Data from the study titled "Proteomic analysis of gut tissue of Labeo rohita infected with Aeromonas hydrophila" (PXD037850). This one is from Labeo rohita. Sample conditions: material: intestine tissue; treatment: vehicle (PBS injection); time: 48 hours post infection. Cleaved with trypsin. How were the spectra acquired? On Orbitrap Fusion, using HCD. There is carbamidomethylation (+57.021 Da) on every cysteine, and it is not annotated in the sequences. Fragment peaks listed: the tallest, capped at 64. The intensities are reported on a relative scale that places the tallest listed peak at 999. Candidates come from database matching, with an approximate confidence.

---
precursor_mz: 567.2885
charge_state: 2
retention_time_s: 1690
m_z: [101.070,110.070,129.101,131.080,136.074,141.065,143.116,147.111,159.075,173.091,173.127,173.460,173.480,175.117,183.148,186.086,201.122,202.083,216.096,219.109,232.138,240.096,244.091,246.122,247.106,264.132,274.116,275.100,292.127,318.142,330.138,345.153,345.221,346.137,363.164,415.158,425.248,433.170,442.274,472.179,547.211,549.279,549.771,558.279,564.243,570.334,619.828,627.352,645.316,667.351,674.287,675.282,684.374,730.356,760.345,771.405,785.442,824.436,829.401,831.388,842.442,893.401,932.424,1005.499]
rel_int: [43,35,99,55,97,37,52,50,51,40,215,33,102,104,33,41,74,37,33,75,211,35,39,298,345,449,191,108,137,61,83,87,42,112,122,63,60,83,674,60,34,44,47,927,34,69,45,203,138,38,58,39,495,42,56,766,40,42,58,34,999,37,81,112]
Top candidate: QYASGGQPIGR
Confidence: 0.99
PTMs: none
Chemical formula: C48H76N16O16
Theoretical neutral mass: 1132.5625 Da
Precursor error: -0.1 ppm
Bond coverage: 10 of 10
From protein: Talin-1 isoform X1 (ROHU_010429, A0A498LW71)
Species: Labeo rohita
Observed mass: 1132.562 Da
Interpreted peaks:
- 175.12: y1
- 232.14: y2
- 345.22: y3
- 442.27: y4
- 570.33: y5
- 627.35: y6
- 684.37: y7
- 771.41: y8
- 842.44: y9
- 1005.50: y10
- 292.13: b2
- 363.16: b3
- 564.24: b6
- 425.25: y4-NH3
- 667.35: y7-NH3
- 824.44: y9-H2O
- 274.12: b2-H2O
- 275.10: b2-NH3
- 345.15: b3-H2O
- 346.14: b3-NH3
- 433.17: b4-NH3
- 547.21: b6-NH3
- 674.29: b7-H2O
- 101.07: a1
- 264.13: a2
- 558.28: p-H2O++
- 131.08: int AS-CO
- 141.07: int AS-H2O
- 159.08: int AS
- 186.09: int GQ
- 202.08: int SGG
- 216.10: int ASG
- 330.14: int SGGQ
- 136.07: immonium Y